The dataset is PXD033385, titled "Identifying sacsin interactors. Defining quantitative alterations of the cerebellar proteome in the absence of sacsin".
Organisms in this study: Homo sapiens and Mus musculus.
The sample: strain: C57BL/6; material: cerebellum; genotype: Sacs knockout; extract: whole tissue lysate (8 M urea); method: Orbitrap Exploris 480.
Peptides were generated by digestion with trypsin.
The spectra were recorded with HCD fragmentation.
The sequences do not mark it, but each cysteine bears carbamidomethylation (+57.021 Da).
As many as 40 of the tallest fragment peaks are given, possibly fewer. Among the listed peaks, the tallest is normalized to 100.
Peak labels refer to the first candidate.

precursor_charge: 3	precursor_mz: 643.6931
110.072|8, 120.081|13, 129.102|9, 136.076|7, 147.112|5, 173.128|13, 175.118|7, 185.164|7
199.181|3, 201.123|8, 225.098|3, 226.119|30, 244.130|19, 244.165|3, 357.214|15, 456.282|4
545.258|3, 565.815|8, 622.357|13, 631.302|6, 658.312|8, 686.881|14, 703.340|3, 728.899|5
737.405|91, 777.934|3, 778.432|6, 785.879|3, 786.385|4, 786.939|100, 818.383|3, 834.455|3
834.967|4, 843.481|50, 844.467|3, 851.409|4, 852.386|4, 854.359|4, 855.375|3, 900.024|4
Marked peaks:
175.12	y(1)
565.82	y(10) 2+
622.36	y(11) 2+
686.88	y(12) 2+
737.41	y(13) 2+
786.94	y(14) 2+
843.48	y(15) 2+
900.02	y(16) 2+
244.13	b(2)
357.21	b(3)
456.28	b(4)
728.90	y(13)-NH3 2+
777.93	y(14)-H2O 2+
778.43	y(14)-NH3 2+
834.97	y(15)-NH3 2+
226.12	b(2)-H2O
173.13	internal VT-CO
201.12	internal VT
Best match: [Carbamyl]-SLLVTELGSSRKPETLR
Match probability: 85%
Other candidates: other 15%
Modifications: carbamylation on the N-terminus | Precursor mass error: -6.0 ppm | Share of listed intensity explained: 78% | Backbone bonds with an ion: 8 of 16 | Source protein: Inositol monophosphatase 1 (Impa1, O55023) | Organism: Mus musculus | Residues whose order the peaks leave open: G8-L16